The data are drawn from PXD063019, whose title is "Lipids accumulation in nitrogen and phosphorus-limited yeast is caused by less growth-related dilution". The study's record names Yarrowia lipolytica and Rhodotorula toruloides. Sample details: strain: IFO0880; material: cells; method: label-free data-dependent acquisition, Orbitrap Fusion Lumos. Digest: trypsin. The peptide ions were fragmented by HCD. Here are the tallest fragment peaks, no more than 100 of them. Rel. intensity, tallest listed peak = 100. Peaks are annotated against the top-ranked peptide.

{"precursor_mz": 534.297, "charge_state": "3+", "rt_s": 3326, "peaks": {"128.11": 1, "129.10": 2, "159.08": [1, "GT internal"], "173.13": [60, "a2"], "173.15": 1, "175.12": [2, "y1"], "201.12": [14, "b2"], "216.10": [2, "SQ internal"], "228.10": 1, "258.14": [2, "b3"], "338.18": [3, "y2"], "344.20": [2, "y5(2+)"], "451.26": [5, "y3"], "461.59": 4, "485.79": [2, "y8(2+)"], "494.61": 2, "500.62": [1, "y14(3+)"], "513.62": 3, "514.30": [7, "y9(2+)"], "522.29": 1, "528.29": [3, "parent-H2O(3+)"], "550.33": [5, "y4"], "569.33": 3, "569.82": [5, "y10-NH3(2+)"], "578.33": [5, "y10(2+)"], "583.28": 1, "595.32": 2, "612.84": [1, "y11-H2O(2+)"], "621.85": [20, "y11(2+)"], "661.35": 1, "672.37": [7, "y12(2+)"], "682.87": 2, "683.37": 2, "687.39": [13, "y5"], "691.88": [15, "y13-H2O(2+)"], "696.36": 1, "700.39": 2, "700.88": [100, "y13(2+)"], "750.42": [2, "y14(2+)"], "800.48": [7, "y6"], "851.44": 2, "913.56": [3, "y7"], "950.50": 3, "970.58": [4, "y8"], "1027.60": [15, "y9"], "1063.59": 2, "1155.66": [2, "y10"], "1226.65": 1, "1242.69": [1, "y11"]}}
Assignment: TVGTSQGGLIHVIYR (near certain, 99%)
Explained intensity: 89%
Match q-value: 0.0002
Measured neutral mass: 1599.869 Da